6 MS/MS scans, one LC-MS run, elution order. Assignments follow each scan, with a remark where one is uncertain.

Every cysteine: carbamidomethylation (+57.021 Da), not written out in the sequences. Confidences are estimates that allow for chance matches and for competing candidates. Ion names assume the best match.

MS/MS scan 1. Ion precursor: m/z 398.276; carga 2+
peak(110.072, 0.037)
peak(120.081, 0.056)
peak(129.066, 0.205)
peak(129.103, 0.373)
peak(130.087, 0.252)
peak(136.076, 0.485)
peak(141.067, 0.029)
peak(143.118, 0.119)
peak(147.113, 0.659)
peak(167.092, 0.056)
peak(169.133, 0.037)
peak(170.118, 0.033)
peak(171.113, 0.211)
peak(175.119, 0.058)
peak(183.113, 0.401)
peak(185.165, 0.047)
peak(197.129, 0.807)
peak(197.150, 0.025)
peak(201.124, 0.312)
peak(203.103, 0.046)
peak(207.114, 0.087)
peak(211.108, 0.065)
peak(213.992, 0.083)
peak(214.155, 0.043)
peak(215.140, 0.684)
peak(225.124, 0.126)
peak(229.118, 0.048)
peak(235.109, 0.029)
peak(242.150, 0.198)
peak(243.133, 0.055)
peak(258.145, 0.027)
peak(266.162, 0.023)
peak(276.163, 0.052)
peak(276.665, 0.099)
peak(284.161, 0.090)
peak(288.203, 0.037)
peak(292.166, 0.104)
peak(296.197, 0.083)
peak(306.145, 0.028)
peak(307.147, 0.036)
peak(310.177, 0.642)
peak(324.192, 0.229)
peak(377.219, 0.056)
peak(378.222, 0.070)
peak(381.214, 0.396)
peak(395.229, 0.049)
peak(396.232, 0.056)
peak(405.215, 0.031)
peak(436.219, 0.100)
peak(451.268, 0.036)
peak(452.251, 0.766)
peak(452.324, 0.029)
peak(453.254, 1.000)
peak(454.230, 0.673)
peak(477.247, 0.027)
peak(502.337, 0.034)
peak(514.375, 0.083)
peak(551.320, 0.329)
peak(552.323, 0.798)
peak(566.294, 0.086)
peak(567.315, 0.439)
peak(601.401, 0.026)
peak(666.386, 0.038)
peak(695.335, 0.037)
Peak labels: nothing assigned
What it could be: unidentified
Neutral mass: 794.537 Da

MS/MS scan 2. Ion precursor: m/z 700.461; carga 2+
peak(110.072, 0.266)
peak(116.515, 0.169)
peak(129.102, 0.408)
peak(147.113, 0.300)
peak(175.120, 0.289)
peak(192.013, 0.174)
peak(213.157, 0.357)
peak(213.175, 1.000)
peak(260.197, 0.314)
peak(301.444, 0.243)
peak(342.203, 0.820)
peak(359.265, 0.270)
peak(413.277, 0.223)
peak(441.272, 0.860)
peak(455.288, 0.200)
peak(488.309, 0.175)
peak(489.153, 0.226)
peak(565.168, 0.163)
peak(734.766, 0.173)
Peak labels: nothing assigned
What it could be: unassigned
Neutral mass: 1398.907 Da

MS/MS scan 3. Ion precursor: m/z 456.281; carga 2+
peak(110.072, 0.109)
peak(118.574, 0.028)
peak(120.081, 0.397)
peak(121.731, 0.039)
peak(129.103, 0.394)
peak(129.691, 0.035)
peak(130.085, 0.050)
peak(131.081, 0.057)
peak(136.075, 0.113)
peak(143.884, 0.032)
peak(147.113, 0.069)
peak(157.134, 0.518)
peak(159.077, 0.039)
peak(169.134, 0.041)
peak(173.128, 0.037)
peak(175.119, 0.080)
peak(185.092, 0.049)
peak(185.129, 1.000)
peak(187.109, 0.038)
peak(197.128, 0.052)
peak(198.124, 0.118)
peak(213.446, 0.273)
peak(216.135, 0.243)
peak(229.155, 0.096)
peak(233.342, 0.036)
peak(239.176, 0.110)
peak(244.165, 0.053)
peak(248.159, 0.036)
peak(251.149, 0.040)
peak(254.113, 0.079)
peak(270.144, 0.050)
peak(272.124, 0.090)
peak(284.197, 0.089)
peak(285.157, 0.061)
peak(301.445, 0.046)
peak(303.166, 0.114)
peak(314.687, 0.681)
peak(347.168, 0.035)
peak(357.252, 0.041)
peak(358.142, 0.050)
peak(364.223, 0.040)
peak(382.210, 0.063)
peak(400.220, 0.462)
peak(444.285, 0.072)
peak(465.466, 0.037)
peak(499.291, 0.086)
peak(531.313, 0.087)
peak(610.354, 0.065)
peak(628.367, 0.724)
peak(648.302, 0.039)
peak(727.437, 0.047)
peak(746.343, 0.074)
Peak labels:
229.155  y2+
357.252  y3+
444.285  y4+
531.313  y5+
628.367  y6+
314.687  y6++
727.437  y7+
364.223  y7++
185.129  b2+
284.197  b3+
610.354  y6-H2O+
157.134  a2+
169.134  VP-CO internal
185.092  PS internal
197.128  VP internal
198.124  SK-H2O internal
216.135  SK internal
254.113  PSS-H2O internal
272.124  PSS internal
285.157  SSK-H2O internal
303.166  SSK internal
400.220  PSSK internal
What it could be:
1. ALVPSSKPL (prob. 90%)
PTMs: none; Intensity explained: 65%; Bond coverage: 6 of 8; Neutral mass: 910.547 Da

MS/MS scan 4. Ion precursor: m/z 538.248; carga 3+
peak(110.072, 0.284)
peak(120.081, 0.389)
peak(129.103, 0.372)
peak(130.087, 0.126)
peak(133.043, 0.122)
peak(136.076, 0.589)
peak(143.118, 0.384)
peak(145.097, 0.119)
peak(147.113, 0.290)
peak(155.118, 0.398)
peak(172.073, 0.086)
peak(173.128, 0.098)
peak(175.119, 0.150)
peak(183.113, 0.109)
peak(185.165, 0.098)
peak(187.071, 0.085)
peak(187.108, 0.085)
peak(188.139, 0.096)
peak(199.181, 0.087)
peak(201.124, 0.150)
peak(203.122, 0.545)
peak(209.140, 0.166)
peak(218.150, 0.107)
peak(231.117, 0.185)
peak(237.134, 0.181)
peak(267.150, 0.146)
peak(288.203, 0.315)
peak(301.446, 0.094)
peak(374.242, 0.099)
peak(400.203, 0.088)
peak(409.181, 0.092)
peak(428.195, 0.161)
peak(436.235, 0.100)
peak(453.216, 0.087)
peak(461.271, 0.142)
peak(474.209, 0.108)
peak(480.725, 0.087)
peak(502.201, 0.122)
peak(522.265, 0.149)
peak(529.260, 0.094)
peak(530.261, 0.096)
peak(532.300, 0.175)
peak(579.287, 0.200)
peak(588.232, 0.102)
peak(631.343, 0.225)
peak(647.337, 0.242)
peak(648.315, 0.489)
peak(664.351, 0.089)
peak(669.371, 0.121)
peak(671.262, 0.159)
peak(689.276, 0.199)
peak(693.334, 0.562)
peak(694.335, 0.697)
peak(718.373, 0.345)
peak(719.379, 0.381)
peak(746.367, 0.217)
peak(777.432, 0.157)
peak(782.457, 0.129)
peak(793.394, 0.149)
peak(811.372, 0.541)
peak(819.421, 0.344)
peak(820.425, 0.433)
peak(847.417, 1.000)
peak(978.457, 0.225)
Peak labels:
147.113  y1+
648.315  y6+
811.372  y7+
428.195  b4+
588.232  b5+
689.276  b6+
129.103  y1-H2O+
130.087  y1-NH3+
671.262  b6-H2O+
133.043  a1+
400.203  a4+
110.072  imm. H
136.076  imm. Y
What it could be:
1. CPGICTIYGSGHYK (prob. 90%)
PTMs: only the fixed ones; Intensity explained: 24%; Bond coverage: 6 of 13; Neutral mass: 1611.722 Da
Likely also present: HVGDLGNVTADASGVAK (3+, m/z 537.61): y2+ 218.150, b2+ 237.134, y4+ 374.242, b4+ 409.181, y5+ 461.271, b5+ 522.265, b6+ 579.287, y7+ 647.337, b7+ 693.334, y8+ 718.373, y9+ 819.421

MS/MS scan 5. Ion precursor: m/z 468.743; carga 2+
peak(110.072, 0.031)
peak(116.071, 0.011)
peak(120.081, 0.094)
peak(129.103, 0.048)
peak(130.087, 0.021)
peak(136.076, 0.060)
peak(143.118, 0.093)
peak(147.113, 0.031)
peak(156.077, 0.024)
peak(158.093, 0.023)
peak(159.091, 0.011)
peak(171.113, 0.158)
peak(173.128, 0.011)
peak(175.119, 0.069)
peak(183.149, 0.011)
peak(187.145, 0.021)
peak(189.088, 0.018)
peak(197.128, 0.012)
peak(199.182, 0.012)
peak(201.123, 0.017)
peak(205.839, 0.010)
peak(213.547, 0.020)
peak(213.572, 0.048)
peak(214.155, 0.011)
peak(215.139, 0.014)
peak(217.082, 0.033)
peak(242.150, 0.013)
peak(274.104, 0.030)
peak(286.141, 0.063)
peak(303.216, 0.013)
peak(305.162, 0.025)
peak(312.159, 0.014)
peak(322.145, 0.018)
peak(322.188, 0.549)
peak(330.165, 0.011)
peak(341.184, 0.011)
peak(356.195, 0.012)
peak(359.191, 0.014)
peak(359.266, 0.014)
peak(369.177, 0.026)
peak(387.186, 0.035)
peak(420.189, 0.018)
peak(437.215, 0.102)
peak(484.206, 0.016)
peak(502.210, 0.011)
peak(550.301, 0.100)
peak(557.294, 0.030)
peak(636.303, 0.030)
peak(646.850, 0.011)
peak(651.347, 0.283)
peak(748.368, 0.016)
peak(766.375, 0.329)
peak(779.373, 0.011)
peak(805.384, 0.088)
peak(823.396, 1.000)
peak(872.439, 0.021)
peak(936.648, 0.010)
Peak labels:
175.119  y1+
322.188  y2+
437.215  y3+
550.301  y4+
651.347  y5+
766.375  y6+
823.396  y7+
171.113  b2+
286.141  b3+
387.186  b4+
158.093  y1-NH3+
305.162  y2-NH3+
420.189  y3-NH3+
748.368  y6-H2O+
805.384  y7-H2O+
369.177  b4-H2O+
143.118  a2+
359.191  a4+
187.145  TI-CO internal
189.088  DT-CO internal
197.128  TI-H2O internal
215.139  TI internal
217.082  DT internal
274.104  GDT internal
312.159  DTI-H2O internal
330.165  DTI internal
120.081  imm. F
What it could be:
1. IGDTIDFR (prob. 98%)
PTMs: none; Intensity explained: 84%; Bond coverage: 7 of 7; Neutral mass: 935.471 Da

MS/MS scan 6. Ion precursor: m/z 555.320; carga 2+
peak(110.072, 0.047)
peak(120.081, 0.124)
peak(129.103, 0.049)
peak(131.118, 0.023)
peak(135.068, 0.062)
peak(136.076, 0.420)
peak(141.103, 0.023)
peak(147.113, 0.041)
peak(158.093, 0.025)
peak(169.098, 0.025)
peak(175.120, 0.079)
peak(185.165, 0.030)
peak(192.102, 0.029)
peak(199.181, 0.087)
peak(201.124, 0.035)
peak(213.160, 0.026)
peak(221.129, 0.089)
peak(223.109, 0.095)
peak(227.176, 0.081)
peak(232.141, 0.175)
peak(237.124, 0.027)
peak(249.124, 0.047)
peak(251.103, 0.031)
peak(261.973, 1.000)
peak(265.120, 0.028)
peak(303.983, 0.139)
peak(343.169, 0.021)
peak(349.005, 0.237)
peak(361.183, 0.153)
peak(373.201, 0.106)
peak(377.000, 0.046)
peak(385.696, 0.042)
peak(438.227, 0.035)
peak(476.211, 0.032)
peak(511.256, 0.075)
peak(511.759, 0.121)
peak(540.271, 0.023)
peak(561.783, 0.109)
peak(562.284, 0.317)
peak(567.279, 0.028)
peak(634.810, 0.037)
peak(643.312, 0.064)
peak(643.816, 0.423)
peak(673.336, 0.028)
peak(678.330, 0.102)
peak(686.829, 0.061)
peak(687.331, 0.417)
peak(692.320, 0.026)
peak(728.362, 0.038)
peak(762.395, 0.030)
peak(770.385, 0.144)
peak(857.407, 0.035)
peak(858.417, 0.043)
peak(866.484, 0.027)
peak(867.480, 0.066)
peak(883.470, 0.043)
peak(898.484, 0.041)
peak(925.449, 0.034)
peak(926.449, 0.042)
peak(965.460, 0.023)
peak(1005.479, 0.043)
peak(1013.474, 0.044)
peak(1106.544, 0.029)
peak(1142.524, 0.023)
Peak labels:
175.120  y1+
673.336  y5+
770.385  y6+
385.696  y6++
883.470  y7+
227.176  b2+
158.093  y1-NH3+
199.181  a2+
136.076  imm. Y
What it could be:
1. LIIPAYTYR (prob. 55%)
2. anything else (prob. 45%)
Neutral mass: 1108.625 Da

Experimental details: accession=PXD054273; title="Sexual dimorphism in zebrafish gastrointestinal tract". Source species: Danio rerio. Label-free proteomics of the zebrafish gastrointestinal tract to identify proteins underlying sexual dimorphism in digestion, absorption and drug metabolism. Sample details: material: gastrointestinal tract. The peptides come from proteins digested with trypsin. Fragmentation: HCD; instrument: Q Exactive HF.